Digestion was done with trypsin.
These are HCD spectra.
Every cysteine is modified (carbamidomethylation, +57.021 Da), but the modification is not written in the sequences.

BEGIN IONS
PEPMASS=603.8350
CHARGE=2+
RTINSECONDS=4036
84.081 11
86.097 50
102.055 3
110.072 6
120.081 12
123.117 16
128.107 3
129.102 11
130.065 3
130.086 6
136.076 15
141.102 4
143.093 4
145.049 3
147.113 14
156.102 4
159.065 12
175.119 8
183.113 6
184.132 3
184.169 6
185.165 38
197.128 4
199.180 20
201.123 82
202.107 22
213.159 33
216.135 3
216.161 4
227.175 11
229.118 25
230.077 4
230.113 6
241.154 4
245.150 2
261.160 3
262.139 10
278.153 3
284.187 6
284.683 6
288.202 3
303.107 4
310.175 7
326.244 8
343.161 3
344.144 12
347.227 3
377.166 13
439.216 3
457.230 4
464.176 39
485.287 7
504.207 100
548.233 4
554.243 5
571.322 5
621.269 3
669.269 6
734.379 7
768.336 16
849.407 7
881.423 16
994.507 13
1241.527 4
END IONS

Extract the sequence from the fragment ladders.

For the precursor at m/z 603.8350 in charge state 2+, the neutral mass is 1205.655 Da.

Starting from water plus a proton (19.018), the y series reads from the C-terminus:
y1 147.113: +128.095 = K
y2 310.175: +163.062 = Y
y3 439.216: +129.041 = E
y4 554.243: +115.027 = D
y5 669.269: +115.026 = D
y6 768.336: +99.067 = V
y7 881.423: +113.087 = L/I
y8 994.507: +113.084 = L/I
The gap from the last y ion to the whole peptide (MH+) is 212.16, which corresponds to possibly L/I + V

The b ions, taken from the N-terminus, build up from a proton (1.007):
b2 213.159: +212.152 = possibly L/I + V
b3 326.244: +113.085 = L/I

The steps fix <gap 212.152>LLVDDEYK, where a mass stands for residues that they leave open. Mass does not tell L from I, so L stands for either.

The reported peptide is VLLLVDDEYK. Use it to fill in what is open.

VL weighs 212.152, for the gap of 212.152.
Calculated mass 1205.654 Da; observed 1205.655 Da.

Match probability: 99%
Identified fragments: 147.113 = y1, 310.175 = y2, 439.216 = y3, 554.243 = y4, 669.269 = y5, 768.336 = y6, 881.423 = y7, 994.507 = y8, 213.159 = b2, 326.244 = b3, 129.102 = y1-H2O, 130.086 = y1-NH3, 185.165 = a2, 84.081 = immonium K-NH3, 86.097 = immonium L/I, 102.055 = immonium E, 136.076 = immonium Y